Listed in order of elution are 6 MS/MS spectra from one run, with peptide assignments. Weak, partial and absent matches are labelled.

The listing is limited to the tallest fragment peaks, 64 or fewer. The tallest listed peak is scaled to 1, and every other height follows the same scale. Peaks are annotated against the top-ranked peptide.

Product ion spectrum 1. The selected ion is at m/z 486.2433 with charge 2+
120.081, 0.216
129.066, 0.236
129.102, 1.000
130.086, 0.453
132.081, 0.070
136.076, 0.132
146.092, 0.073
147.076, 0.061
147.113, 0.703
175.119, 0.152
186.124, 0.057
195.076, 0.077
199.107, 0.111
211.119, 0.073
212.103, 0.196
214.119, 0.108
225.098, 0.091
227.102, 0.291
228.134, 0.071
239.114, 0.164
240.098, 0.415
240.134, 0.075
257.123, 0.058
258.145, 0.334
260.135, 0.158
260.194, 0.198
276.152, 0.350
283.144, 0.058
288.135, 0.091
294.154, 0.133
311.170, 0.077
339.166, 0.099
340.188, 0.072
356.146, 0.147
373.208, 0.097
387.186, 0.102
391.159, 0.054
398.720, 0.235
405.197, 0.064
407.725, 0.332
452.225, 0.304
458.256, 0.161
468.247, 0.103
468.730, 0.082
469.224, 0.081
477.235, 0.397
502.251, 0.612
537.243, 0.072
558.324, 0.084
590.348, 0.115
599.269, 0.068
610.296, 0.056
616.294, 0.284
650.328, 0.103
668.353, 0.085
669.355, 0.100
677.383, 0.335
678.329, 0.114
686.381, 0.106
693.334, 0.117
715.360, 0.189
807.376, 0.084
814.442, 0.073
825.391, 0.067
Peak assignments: y1-18 = 129.102, y1 = 147.113, y4 = 502.251, y1-17 = 130.086, b2-17 = 240.098, prec-18^2 = 477.235, y2 = 276.152, y2-18 = 258.145, b4-18 = 452.225, internal PE = 227.102, y5 = 616.294, internal NP = 212.103, y6 = 715.360, b2-18 = 239.114, internal PEE = 356.146, b6-18 = 678.329, internal PE-28 = 199.107, internal VN = 214.119, y3-18 = 387.186, b3-17 = 339.166, b7-18 = 807.376, internal VNP = 311.170, internal QV = 228.134, y5-17 = 599.269, y3 = 405.197, b2 = 257.123, internal VN-28 = 186.124
Candidate: QQVNPEEK - 99%
Apparently also in the isolation window: GVHSGTATLK (2+, m/z 485.77): y2 = 260.194, b3 = 294.154, y6 = 590.348, b7 = 610.296, y7 = 677.383, y8 = 814.442

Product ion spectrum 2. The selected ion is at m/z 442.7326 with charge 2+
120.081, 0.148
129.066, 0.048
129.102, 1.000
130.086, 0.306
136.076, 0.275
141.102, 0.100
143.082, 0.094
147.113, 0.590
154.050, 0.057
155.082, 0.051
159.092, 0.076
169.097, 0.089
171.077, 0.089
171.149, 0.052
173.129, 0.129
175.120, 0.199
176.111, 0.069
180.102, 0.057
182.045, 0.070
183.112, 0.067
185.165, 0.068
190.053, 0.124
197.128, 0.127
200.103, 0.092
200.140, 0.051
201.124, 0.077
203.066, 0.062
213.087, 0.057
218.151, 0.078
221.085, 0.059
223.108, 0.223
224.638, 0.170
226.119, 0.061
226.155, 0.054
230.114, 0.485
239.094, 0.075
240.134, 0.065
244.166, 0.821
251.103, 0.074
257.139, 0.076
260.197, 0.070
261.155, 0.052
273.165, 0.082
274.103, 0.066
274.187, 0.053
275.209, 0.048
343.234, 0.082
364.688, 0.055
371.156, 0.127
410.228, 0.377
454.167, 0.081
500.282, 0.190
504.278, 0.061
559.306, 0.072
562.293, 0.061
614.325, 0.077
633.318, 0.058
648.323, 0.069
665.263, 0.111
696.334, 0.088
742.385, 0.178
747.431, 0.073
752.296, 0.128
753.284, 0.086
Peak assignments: y1 = 175.120, y4 = 500.282, y7 = 742.385, b2 = 143.082, b3 = 200.103, y5 = 614.325, y2 = 274.187
Candidate: AAGANPEVR - 90%

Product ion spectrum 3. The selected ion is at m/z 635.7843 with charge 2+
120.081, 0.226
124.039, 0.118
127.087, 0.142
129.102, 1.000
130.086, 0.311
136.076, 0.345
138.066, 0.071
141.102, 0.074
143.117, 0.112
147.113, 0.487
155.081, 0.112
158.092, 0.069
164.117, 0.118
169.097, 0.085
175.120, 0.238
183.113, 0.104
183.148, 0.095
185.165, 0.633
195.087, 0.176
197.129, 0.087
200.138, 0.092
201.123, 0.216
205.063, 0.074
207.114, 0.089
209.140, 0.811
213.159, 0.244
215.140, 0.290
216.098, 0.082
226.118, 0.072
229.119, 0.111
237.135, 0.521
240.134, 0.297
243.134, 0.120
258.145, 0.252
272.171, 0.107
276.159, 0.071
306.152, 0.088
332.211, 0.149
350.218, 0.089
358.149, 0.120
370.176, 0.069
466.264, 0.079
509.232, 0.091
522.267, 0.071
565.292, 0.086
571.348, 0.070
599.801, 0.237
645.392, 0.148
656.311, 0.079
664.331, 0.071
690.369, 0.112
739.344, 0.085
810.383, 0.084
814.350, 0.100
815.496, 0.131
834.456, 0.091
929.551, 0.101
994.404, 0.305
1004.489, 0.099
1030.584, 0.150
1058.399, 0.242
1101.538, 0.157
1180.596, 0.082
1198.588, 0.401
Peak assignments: a2 = 185.165, y8-64 = 994.404, b2 = 213.159, y8 = 1058.399, y1 = 175.120, F immonium = 120.081, y6 = 814.350, y1-17 = 158.092
Candidate: VIDEFDEM(ox)TR - 60%
Apparently also in the isolation window: HVLVEKPPAQDATELEK (3+, m/z 635.34): y1 = 147.113, b2 = 237.135, b3 = 350.218, y6 = 690.369, y9 = 1004.489, y10 = 1101.538, y11 = 1198.588

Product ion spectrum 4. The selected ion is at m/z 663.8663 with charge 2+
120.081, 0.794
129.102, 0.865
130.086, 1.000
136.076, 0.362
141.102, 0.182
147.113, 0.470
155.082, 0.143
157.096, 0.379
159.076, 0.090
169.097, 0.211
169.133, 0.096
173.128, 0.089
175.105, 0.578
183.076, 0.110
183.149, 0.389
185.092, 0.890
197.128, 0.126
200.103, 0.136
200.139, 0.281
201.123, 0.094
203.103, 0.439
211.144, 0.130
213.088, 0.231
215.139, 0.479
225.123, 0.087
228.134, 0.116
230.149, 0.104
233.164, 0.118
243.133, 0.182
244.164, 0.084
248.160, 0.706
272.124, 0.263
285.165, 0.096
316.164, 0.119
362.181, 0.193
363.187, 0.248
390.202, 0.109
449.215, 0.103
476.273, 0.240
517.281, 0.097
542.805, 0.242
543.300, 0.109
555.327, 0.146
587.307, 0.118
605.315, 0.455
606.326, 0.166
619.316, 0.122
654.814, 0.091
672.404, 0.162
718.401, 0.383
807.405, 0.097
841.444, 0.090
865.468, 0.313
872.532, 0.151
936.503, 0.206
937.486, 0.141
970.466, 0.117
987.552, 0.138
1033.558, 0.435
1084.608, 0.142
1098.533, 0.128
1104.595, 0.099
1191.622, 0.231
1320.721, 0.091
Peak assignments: y1-17 = 130.086, y1-18 = 129.102, a2 = 215.139, y1 = 147.113, y2-18 = 200.139, y10^2 = 542.805, b2 = 243.133, y6 = 672.404, y8 = 872.532, y10 = 1084.608, y9 = 987.552, y2-17 = 201.123, b2-18 = 225.123
Candidate: EIPDSINIQVAK - 90%

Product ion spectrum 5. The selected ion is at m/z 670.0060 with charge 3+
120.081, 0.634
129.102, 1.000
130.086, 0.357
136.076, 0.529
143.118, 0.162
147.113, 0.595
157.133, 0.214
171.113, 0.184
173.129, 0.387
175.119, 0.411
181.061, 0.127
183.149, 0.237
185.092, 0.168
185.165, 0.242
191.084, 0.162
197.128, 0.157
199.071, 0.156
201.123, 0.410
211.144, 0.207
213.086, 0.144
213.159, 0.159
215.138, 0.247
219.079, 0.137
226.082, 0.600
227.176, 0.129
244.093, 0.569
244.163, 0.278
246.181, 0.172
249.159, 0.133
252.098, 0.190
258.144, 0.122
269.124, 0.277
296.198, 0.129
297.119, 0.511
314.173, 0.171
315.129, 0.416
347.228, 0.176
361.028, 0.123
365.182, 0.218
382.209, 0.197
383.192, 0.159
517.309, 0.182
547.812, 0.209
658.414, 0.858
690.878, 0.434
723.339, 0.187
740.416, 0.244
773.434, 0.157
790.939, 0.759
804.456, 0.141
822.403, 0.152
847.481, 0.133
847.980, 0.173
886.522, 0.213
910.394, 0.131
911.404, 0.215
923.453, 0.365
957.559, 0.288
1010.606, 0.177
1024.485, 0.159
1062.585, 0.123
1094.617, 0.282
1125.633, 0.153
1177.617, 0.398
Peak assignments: F immonium = 120.081, y1 = 175.119, y10 = 1177.617, a2 = 183.149, b8-17 = 911.404, b2 = 211.144, y4 = 517.309, y7 = 804.456
Candidate: LPDDFDKPEFSTVTIQR - 90%
Apparently also in the isolation window: ENAITVGTQHALDPLTTVK (3+, m/z 670.03): y1 = 147.113, b2 = 244.093, y2 = 246.181, b3 = 315.129, y3 = 347.228, y6 = 658.414, y7 = 773.434, y8 = 886.522, y9 = 957.559, y10 = 1094.617

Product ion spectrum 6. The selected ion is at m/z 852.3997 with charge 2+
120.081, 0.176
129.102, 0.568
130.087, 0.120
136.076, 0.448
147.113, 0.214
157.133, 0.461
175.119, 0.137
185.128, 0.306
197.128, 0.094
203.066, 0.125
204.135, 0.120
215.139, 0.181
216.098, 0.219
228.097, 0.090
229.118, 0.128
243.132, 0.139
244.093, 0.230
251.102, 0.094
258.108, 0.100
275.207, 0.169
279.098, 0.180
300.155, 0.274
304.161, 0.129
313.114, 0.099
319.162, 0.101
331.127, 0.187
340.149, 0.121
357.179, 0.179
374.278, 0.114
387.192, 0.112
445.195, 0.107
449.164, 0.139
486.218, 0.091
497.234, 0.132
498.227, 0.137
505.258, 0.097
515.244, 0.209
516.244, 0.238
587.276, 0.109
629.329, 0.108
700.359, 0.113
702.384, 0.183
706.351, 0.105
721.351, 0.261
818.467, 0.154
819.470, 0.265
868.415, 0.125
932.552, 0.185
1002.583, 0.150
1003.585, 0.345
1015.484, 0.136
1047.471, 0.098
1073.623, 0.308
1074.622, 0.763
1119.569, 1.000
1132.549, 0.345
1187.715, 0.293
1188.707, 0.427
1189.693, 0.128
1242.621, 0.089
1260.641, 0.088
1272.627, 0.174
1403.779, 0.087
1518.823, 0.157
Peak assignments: y1-18 = 129.102, y6 = 721.351, y1 = 147.113, F immonium = 120.081, y8 = 1015.484, y7 = 868.415, y1-17 = 130.087, y10 = 1242.621
Candidate: SESSAVQFFPFNSEK - 90%
Apparently also in the isolation window: ALDSQIAALSEDIVKK (2+, m/z 850.98): b2 = 185.128, y2 = 275.207, b3 = 300.155, y3 = 374.278, b5 = 515.244, y7 = 818.467, y9 = 1002.583, y10 = 1073.623

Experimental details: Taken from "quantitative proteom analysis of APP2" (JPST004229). The sample was taken from Arabidopsis thaliana. The study examines how Rubisco large subunit (RbcL) in Arabidopsis is processed at its N-terminus by chloroplast aminopeptidases (MetAP1C, AMPP2) and the acetyltransferase GNAT7. It asks how disrupting this pathway affects Rubisco assembly, stimulation and stability. This dataset is a quantitative proteome analysis related to AMPP2. Digestion enzyme: trypsin. Mass spectrometer: Orbitrap Exploris 480. Fragmentation method: HCD.